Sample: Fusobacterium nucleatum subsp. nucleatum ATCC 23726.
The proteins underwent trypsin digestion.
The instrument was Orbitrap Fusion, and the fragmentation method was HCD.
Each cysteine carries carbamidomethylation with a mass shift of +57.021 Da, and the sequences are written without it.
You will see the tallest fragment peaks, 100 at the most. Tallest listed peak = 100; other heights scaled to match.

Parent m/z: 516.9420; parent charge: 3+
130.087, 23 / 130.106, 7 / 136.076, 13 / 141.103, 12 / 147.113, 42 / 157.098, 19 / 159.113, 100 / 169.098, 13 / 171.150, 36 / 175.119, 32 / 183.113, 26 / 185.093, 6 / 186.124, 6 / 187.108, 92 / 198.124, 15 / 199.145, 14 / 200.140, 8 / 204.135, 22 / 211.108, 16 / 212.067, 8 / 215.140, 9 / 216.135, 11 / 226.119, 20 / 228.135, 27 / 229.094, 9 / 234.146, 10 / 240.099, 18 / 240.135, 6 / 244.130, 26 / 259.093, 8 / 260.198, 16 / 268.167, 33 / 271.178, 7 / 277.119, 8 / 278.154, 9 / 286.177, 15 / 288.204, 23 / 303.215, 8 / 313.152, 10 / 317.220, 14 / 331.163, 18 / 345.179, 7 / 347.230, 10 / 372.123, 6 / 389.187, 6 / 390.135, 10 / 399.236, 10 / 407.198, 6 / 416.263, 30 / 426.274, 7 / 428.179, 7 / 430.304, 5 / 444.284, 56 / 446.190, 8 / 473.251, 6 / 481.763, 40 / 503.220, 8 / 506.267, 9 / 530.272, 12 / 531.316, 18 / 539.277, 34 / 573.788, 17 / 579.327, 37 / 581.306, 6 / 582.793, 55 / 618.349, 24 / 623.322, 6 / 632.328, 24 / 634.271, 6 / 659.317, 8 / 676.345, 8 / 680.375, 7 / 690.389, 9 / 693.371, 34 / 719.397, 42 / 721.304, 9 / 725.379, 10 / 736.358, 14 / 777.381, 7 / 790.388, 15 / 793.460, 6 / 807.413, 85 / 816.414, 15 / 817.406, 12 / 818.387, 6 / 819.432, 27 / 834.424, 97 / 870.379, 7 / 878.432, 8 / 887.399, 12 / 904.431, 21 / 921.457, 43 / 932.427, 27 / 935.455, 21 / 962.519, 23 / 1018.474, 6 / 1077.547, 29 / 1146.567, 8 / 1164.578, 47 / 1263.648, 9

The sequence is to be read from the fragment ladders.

From precursor m/z 516.9420 and charge 3+, the neutral mass comes to 1547.804 Da.

y fragments, read from the C-terminus, starting with one water and one proton (19.018):
y1 147.113: +128.095 = K
y2 260.198: +113.085 = L/I
y3 347.230: +87.032 = S
y4 444.284: +97.054 = P
y5 531.316: +87.032 = S
y6 618.349: +87.033 = S
y7 719.397: +101.048 = T
y8 834.424: +115.027 = D
y9 962.519: +128.095 = K
y10 1077.547: +115.028 = a mass that would fit D
y11 1164.578: +87.031 = S
y12 1263.648: +99.070 = V
Spacing between the final y ion and MH+: 285.16 = tentatively E + R, or V + W, order unknown

With a proton (1.007) as the starting point, the b ladder from the N-terminus reads:
b2 187.108: +186.101 = tentatively S + V, order unknown
b3 286.177: +99.069 = V

Reading, N- to C-terminus: [gap 186.101]VVS[gap 115.028]KDTSSPSLK (unresolved stretches are given as masses). Each L may be isoleucine.

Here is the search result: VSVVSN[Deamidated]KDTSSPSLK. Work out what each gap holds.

VS accounts for the 186.101 gap (calc. 186.100).
N[Deamidated] accounts for the 115.028 gap (calc. 115.027).
Its calculated mass is 1547.804 Da, and the precursor gives 1547.804.

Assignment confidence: 0.99
Fragment ions:
147.113	y(1)
260.198	y(2)
347.230	y(3)
444.284	y(4)
531.316	y(5)
618.349	y(6)
719.397	y(7)
834.424	y(8)
962.519	y(9)
481.763	y(9) 2+
1077.547	y(10)
539.277	y(10) 2+
1164.578	y(11)
582.793	y(11) 2+
1263.648	y(12)
632.328	y(12) 2+
725.379	y(14) 2+
187.108	b(2)
286.177	b(3)
130.087	y(1)-NH3
426.274	y(4)-H2O
816.414	y(8)-H2O
473.251	y(9)-NH3 2+
530.272	y(10)-H2O 2+
1146.567	y(11)-H2O
573.788	y(11)-H2O 2+
623.322	y(12)-H2O 2+
169.098	b(2)-H2O
268.167	b(3)-H2O
159.113	a(2)
157.098	int SP-CO
171.150	int VV-CO
185.093	int SP
199.145	int VV
216.135	int N[Deamidated]K-CO
244.130	int N[Deamidated]K
313.152	int SN[Deamidated]K-H2O
331.163	int SN[Deamidated]K
345.179	int KDT
446.190	int SN[Deamidated]KD